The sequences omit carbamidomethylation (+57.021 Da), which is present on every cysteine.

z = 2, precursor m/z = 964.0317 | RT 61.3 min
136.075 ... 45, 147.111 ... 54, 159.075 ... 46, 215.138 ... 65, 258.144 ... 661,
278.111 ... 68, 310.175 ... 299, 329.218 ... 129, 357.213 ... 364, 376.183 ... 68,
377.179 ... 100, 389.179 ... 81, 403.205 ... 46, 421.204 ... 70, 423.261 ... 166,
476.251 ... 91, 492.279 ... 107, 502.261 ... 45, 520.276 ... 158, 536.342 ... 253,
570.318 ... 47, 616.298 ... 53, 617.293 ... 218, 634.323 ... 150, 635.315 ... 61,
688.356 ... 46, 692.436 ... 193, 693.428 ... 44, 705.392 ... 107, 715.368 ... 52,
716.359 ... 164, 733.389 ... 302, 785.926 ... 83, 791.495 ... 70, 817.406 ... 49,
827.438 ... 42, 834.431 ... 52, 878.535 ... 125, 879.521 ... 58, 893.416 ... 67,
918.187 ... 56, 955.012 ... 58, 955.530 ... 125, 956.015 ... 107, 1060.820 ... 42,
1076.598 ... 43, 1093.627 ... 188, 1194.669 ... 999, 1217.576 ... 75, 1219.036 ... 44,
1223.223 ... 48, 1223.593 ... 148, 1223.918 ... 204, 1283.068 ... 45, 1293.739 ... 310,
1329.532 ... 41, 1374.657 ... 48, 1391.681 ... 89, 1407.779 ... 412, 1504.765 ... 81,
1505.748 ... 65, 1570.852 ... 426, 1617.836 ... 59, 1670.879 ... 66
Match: TGVVYNVTQSSVGVLIYK
Certainty: 0.99
Modifications: none | Calculated mass: 1926.0462 Da | Precursor mass error: +1.4 ppm | Bond coverage: 14 of 17 | Observed mass: 1926.049 Da
Ion assignments: y11 = 1194.669, b3 = 258.144, y14 = 1570.852, y13 = 1407.779, b4 = 357.213, y12 = 1293.739, b7 = 733.389, y2 = 310.175, y4 = 536.342, b6-NH3 = 617.293, y6 = 692.436, y10 = 1093.627, y3 = 423.261, b7-NH3 = 716.359, b5 = 520.276, b6 = 634.323, a4 = 329.218, y8 = 878.535, prec-NH3^2+ = 955.530, a5 = 492.279, a7 = 705.392, int VYN = 377.179, int VVYN = 476.251, y14^2+ = 785.926, y7 = 791.495, int YN = 278.111, prec-H2O^2+ = 955.012, y1 = 147.111, b6-H2O = 616.298, b7-H2O = 715.368, b8 = 834.431, b8-NH3 = 817.406, b2 = 159.075, b5-H2O = 502.261, Y immonium = 136.075, y10-NH3 = 1076.598

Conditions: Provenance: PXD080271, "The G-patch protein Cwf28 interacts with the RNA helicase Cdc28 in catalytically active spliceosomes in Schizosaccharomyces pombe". Species: Schizosaccharomyces pombe. Sample details: strain: h- cwf28-TAP::KanMX4; genotype: Cwf28 C-terminally TAP-tagged; material: tandem affinity purification eluate from cells; treatment: bait: Cwf28-TAP; medium: YE + 5S, 32 °C; extract: tandem affinity purification, tryptic digest. Proteins were cut into peptides with trypsin. Mass spectrometer LTQ Orbitrap Elite, fragmentation HCD.